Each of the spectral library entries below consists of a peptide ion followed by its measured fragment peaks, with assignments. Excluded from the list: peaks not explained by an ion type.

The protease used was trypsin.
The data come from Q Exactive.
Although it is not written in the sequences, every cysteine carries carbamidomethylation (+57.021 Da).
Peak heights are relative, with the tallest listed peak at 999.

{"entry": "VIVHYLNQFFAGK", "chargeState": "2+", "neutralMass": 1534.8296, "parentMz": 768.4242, "peakList": [[101.0711, 90, "Imm-Q"], [110.0718, 888, "Imm-H"], [120.0812, 999, "Imm-F"], [129.1030, 440, "y1-H2O"], [130.0865, 182, "y1-NH3"], [136.0762, 354, "Imm-Y"], [147.1130, 303, "y1"], [185.1653, 515, "a2"], [186.1236, 47, "y2-H2O"], [204.1353, 407, "y2"], [209.1390, 61, "int VH-CO"], [213.1596, 427, "b2"], [237.1349, 207, "int VH"], [243.1092, 123, "int NQ"], [258.1478, 44, "y3-NH3"], [273.1356, 129, "int HY-CO"], [275.1709, 247, "y3"], [301.1297, 212, "int HY"], [400.1985, 153, "int VHY"], [421.2894, 49, "a4"], [422.2404, 201, "y4"], [449.2872, 139, "b4"], [569.3055, 108, "y5"], [839.4775, 80, "b7"], [967.5320, 92, "b8"], [1087.5547, 100, "y9"], [1224.6173, 299, "y10"]]}
P(correct): 0.99

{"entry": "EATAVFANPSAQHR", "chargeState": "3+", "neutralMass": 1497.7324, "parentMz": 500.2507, "peakList": [[101.0708, 173, "Imm-Q"], [102.0551, 151, "a1"], [110.0711, 249, "Imm-H"], [112.0867, 80, "Imm-R-NH3"], [120.0808, 999, "Imm-F"], [173.0917, 360, "a2"], [175.1183, 704, "y1"], [183.0760, 145, "b2-H2O"], [284.1235, 148, "b3-H2O"], [312.1748, 71, "y2"], [348.1808, 240, "y6(2+)"], [355.1609, 188, "b4-H2O"], [405.2054, 62, "y7(2+)"], [511.2712, 201, "y4"], [598.3021, 85, "y5"], [677.3445, 57, "y6-H2O"], [678.3248, 68, "y6-NH3"], [695.3580, 976, "y6"], [809.3953, 72, "y7"], [880.4236, 77, "y8"]]}
P(correct): 0.99

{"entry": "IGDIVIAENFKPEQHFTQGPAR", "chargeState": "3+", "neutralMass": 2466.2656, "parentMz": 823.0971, "peakList": [[171.1107, 14, "b2"], [175.1195, 16, "y1"], [185.1652, 25, "int IV-CO"], [201.0873, 11, "int AE"], [201.1234, 27, "int DI-CO"], [213.1595, 33, "int IV"], [229.1191, 15, "int DI"], [234.1247, 16, "int NF-CO"], [244.0940, 17, "int EN"], [258.1456, 13, "a3"], [262.1186, 12, "int NF"], [276.1714, 18, "int FK"], [286.1399, 224, "b3"], [315.1302, 48, "int AEN"], [328.1891, 15, "int DIV"], [371.2289, 95, "a4"], [385.2084, 102, "int GDIV"], [399.2236, 44, "b4"], [428.2164, 12, "int IAEN"], [434.2065, 19, "int FTQG"], [462.1980, 30, "int AENF"], [470.2981, 28, "a5"], [498.2925, 51, "b5"], [528.2901, 13, "y5"], [629.3359, 62, "y6"], [771.8976, 14, "y13(2+)"], [776.4066, 75, "y7"], [913.4658, 107, "y8"], [1035.0314, 14, "y18(2+)"], [1041.5258, 57, "y9"], [1170.5771, 20, "y10"], [1249.6184, 14, "y11-H2O"], [1250.6033, 30, "y11-NH3"], [1267.6193, 999, "y11"], [1395.7202, 146, "y12"], [1656.8326, 53, "y14"], [1767.8591, 36, "y15-H2O"], [1785.8702, 101, "y15"], [1838.8837, 23, "y16-H2O"], [1856.9054, 253, "y16"], [1952.9700, 29, "y17-NH3"], [1969.9916, 313, "y17"], [2052.0276, 20, "y18-NH3"], [2069.0549, 129, "y18"], [2354.1975, 40, "y21"]]}
P(correct): 0.99

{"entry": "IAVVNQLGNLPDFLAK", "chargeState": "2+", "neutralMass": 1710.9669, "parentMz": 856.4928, "peakList": [[120.0812, 221, "Imm-F"], [129.1026, 96, "y1-H2O"], [130.0869, 73, "y1-NH3"], [143.1172, 56, "int AV-CO"], [147.1130, 143, "y1"], [157.1336, 261, "a2"], [171.1130, 94, "int AV"], [185.1290, 999, "b2"], [213.0877, 154, "int PD"], [218.1504, 253, "y2"], [228.1323, 76, "int NL"], [243.1088, 318, "int NQ"], [270.1810, 67, "int AVV"], [284.1970, 511, "b3"], [285.1549, 79, "int LGN"], [331.2330, 167, "y3"], [356.1948, 84, "int NQL"], [360.1530, 296, "int PDF"], [478.3004, 131, "y4"], [690.3816, 997, "y6"], [803.4725, 92, "y7"], [974.5182, 368, "y9"], [1087.6124, 189, "y10"], [1198.6400, 114, "y11-NH3"]]}
P(correct): 0.99